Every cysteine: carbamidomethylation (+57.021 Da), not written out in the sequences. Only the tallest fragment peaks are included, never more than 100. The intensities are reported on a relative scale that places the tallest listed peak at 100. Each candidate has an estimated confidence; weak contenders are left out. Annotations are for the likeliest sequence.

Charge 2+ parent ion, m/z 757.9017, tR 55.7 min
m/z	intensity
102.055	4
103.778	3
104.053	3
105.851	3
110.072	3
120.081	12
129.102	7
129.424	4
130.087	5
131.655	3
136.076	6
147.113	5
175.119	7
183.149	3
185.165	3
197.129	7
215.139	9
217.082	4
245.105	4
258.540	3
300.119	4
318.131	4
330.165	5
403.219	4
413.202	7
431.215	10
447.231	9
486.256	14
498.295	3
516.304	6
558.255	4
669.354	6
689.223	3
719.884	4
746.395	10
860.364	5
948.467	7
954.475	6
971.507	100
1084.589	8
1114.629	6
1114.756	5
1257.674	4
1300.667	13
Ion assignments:
| m/z | ion |
|---|---|
| 175.119 | y1 +R |
| 447.231 | y4 +SAN |
| 746.395 | y6 +WL |
| 971.507 | y8 +PQ |
| 486.256 | y8(2+) |
| 1084.589 | y9 +L |
| 1300.667 | y11 +SE |
| 215.139 | b2 +LT |
| 431.215 | b4 +SE |
| 954.475 | y8-17 |
| 197.129 | b2-18 |
| 413.202 | b4-18 |
| 403.219 | a4 |
| 217.082 | int SE |
| 300.119 | int TSE-18 |
| 318.131 | int TSE |
| 330.165 | int SEL |
| 102.055 | Imm-E |
Candidate: LTSELPQWLSANR (very high, 99%)
Modified residues: none
Molecular formula: C67H107N19O21
Calculated monoisotopic mass: 1513.7889 Da
Precursor error: -0.0 ppm
Matched intensity: 66%
From protein: Diacylglycerol acyltransferase/mycolyltransferase Ag85B (fbpB, P9WQP1)
Protein positions: 141-153
Organism: Mycobacterium tuberculosis
Measured neutral mass: 1513.789 Da

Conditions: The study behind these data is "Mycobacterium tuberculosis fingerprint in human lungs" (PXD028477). The study covers Homo sapiens and Mycobacterium tuberculosis H37Rv. Sample details: material: exhaled breath condensate; extract: total protein, trypsin digest. Cleavage enzyme: trypsin. Instrument = Q Exactive HF-X.